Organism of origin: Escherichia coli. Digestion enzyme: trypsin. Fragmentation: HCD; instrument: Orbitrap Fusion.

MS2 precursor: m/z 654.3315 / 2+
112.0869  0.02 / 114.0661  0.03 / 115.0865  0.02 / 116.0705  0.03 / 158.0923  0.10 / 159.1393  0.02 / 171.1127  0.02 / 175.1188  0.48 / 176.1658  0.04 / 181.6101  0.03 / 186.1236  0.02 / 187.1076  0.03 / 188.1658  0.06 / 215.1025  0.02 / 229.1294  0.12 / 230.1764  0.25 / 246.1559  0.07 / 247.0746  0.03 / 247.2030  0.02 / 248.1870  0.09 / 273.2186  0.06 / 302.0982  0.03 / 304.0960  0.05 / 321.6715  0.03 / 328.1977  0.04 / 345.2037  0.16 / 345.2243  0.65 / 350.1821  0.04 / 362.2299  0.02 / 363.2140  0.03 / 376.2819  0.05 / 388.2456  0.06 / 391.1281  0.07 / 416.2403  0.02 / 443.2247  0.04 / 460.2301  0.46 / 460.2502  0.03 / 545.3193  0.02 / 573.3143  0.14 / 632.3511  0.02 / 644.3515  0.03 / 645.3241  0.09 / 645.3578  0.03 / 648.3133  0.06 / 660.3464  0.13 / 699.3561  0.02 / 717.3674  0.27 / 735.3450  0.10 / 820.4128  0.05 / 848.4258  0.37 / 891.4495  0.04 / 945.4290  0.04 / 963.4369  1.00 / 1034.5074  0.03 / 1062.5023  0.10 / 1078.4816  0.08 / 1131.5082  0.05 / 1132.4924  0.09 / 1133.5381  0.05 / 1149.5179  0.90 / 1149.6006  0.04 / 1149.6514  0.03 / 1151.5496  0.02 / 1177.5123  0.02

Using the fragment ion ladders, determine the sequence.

Converting the precursor at m/z 654.3315 (2+) to neutral mass gives 1306.648 Da.

y fragments, read from the C-terminus, starting with one water and one proton (19.018):
y1 175.1188: +156.1010 = R
y2 246.1559: +71.0371 = A
y3 345.2243: +99.0684 = V
y4 460.2502: +115.0259 = D
y6 648.3133: +188.0631 = tentatively G + M, or S + T, order unknown
y7 735.3450: +87.0317 = S
y8 848.4258: +113.0808 = L/I
MH+ - last y ion: 459.23 = perhaps D + D, after taking off the terminal +229.16

b ions: N-terminus first, starting mass one proton (1.007):
b1 345.2037: +344.1964 = D with the terminal +229.16
b2 460.2301: +115.0264 = D
b3 573.3143: +113.0842 = L/I
b4 660.3464: +87.0321 = S
b5 717.3674: +57.0210 = G
b7 963.4369: +246.0695 = tentatively D + M, order unknown
b8 1062.5023: +99.0654 = V
b9 1133.5381: +71.0358 = A
The gap from the last b ion to the whole peptide (MH+, less water) is 156.11, which corresponds to R

The complement of y 460.2502 lies 131.05 from b 717.3674: M

Match = [TMT6plex]-DDLSGMDVAR, mass (calc.) = 1306.639 Da. Telling L from I takes more than these masses.

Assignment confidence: 99%
Identified fragments: immonium R-NH3 112.0869, y1-NH3 158.0923, internal VA 171.1127, y1 175.1188, internal DV-CO 187.1076, internal DV 215.1025, y2-NH3 229.1294, y2 246.1559, internal MD 247.0746, internal GMD 304.0960, y3-NH3 328.1977, b1 345.2037, y3 345.2243, internal SGMD 391.1281, y4-NH3 443.2247, b2 460.2301, y4 460.2502, a3 545.3193, b3 573.3143, a4 632.3511, precursor-H2O(2+) 645.3241, y6 648.3133, b4 660.3464, b5-H2O 699.3561, b5 717.3674, y7 735.3450, y8 848.4258, b7-H2O 945.4290, b7 963.4369, a8 1034.5074, b8 1062.5023, b9 1133.5381